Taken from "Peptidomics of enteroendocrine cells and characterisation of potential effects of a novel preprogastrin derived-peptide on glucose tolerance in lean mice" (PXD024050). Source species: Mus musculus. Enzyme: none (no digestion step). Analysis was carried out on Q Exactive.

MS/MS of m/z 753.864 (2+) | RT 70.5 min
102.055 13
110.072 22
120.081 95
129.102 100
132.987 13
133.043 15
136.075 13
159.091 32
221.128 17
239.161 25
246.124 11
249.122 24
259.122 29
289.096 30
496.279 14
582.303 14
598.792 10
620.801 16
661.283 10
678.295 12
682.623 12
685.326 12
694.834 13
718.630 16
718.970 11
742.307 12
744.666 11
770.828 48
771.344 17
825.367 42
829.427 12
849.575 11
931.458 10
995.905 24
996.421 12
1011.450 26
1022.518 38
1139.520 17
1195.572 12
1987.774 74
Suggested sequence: AGC[Carbamidomethyl]KNFFWKTFT
P(correct): 90%
Modifications: carbamidomethylation on C3
Molecular formula: C72H99N17O17S
Theoretical neutral mass: 1505.7126 Da
Cleavages seen: 5 of 11
Protein's organism: Mus musculus
Peaks accounted for: 120.081 = Imm-F, 825.367 = b7, 159.091 = Imm-W, 289.096 = b3, 1011.450 = b8, 249.122 = y2-H2O, 620.801 = b10++, 133.043 = Imm-C(cam), 496.279 = y4, 102.055 = y1-H2O, 678.295 = b6, 829.427 = y6, 685.326 = b11-H2O++, 661.283 = b6-NH3